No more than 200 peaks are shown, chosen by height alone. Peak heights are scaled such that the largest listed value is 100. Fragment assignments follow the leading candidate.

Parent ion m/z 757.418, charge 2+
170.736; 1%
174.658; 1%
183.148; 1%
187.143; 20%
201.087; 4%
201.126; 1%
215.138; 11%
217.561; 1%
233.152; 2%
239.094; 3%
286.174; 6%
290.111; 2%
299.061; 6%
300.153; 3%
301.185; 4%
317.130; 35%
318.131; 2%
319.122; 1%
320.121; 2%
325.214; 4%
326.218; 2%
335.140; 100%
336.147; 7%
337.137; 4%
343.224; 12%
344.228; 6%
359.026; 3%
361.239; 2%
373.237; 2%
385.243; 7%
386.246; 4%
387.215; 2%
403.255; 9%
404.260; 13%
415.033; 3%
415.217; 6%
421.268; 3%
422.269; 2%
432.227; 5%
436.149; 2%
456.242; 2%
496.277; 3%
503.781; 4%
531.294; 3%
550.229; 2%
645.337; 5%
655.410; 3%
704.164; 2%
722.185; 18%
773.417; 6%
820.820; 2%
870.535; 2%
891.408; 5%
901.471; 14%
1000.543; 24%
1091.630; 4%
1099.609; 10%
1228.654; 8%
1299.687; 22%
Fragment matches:
  301.185 y3 +GPK
  432.227 y4 +M
  531.294 y5 +V
  773.417 y7 +EL
  387.215 y7^2
  901.471 y8 +Q
  1000.543 y9 +V
  1099.609 y10 +V
  1228.654 y11 +E
  1299.687 y12 +A
  215.138 b2 +TI
  286.174 b3 +A
  415.217 b4 +E
  496.277 b5-18
  187.143 a2
  300.153 internal AEV
  456.242 internal EVVQ
Ranking:
- TIAEVVQELVMGPK (very strong)
Molecular formula: C67H116N16O21S; Calculated mass: 1512.8222 Da; Bond coverage: 9 of 13; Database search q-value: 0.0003; Measured neutral mass: 1512.821 Da; Residues whose order the peaks leave open: T1-I2, E8-L9, G12-K14

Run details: Species sampled: Arabidopsis thaliana. AP-MS: IgG magnetic bead purification of GSrhino baits, on-bead Trypsin/Lys-C digest. PL-MS: TurboID biotinylation, streptavidin enrichment under denaturing conditions, on-bead digest plus acid elution. Nano-LC on 50 cm µPAC C18 column, Q Exactive DDA top5, positive mode. Sample conditions: strain: PSB-D cell culture; material: cell suspension culture cells. The digestion used trypsin. What were the spectra measured on? Q Exactive.